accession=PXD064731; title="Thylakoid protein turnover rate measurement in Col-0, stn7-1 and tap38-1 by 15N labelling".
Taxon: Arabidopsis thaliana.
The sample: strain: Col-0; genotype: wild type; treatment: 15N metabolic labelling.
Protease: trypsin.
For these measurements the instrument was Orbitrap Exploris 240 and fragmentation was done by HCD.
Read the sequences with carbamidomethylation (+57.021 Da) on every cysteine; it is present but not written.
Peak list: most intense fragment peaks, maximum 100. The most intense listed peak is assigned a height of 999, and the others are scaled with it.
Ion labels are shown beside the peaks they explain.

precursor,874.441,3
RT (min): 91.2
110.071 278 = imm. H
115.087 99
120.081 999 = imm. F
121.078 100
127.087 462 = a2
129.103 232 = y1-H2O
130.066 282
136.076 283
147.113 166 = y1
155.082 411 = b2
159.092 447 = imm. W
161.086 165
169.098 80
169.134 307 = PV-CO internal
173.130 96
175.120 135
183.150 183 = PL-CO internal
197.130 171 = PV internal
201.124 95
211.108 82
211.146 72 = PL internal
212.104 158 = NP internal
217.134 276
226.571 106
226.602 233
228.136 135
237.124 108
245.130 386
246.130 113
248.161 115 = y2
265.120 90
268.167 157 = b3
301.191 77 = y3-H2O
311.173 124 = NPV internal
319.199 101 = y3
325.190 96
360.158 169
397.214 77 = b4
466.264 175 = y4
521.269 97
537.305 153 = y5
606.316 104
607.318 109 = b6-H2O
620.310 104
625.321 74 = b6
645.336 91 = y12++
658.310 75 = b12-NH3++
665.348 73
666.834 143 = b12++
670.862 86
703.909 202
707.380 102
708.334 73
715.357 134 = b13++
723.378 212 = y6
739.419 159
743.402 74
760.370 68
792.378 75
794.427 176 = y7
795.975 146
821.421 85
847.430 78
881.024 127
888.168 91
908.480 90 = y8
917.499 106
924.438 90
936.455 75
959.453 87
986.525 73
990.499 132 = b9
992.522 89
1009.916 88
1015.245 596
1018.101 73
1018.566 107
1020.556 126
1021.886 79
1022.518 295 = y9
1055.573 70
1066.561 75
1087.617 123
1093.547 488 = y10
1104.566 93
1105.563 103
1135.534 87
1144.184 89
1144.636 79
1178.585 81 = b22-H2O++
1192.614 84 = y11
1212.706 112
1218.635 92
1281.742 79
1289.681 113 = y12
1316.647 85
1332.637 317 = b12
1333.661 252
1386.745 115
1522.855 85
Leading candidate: GPLEN[Deamidated]LLDHLDNPVANNAWAFATK
Estimated confidence: 0.95
Alternatives: none found
Cleavages seen: 17 of 23